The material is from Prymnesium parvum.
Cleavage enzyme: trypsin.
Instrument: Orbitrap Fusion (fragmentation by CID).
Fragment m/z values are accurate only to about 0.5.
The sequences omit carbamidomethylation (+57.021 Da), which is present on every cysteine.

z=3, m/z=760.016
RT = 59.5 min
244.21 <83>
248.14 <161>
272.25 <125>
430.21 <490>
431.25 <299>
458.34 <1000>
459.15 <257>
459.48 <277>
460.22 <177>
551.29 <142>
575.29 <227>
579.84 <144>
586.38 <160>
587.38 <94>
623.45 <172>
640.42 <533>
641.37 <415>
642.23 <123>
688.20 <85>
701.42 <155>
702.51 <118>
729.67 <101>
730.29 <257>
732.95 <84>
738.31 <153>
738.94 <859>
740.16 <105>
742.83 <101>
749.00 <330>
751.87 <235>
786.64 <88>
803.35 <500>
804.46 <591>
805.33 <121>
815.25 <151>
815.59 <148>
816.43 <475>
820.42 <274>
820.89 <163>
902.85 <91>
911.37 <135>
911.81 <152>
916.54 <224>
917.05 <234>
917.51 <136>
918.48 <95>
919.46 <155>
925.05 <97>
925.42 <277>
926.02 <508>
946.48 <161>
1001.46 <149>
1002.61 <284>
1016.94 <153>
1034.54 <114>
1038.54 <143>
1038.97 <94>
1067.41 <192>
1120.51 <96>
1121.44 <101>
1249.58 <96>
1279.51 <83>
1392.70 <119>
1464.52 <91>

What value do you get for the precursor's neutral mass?
2277.026 Da, obtained as 3 × (m/z − 1.00728).

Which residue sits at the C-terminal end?
Lysine, symbol K.

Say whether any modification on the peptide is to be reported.
No, nothing to report.

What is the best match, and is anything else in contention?
1. VSNEPIYDDSGTGQNDQPITK (very high)

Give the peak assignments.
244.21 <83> ?
248.14 <161> y2
272.25 <125> ?
430.21 <490> b4
431.25 <299> ?
458.34 <1000> y4
459.15 <257> y4 isotope
459.48 <277> ?
460.22 <177> ?
551.29 <142> y10^2
575.29 <227> ?
579.84 <144> y11^2
586.38 <160> y5
587.38 <94> ?
623.45 <172> y12^2
640.42 <533> b6
641.37 <415> ?
642.23 <123> ?
688.20 <85> ?
701.42 <155> y6
702.51 <118> ?
729.67 <101> ?
730.29 <257> ?
732.95 <84> ?
738.31 <153> y14^2
738.94 <859> ?
740.16 <105> ?
742.83 <101> ?
749.00 <330> ?
751.87 <235> ?
786.64 <88> ?
803.35 <500> b7
804.46 <591> ?
805.33 <121> ?
815.25 <151> y7
815.59 <148> ?
816.43 <475> ?
820.42 <274> ?
820.89 <163> ?
902.85 <91> ?
911.37 <135> b17^2
911.81 <152> ?
916.54 <224> ?
917.05 <234> ?
917.51 <136> ?
918.48 <95> ?
919.46 <155> ?
925.05 <97> y17^2
925.42 <277> ?
926.02 <508> ?
946.48 <161> ?
1001.46 <149> ?
1002.61 <284> ?
1016.94 <153> ?
1034.54 <114> ?
1038.54 <143> ?
1038.97 <94> ?
1067.41 <192> ?
1120.51 <96> b10
1121.44 <101> ?
1249.58 <96> ?
1279.51 <83> ?
1392.70 <119> ?
1464.52 <91> ?

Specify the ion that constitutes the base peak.
m/z 458.34 represents y4, namely the last 4 residues (PITK), charge 1+.

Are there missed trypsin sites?
None were missed.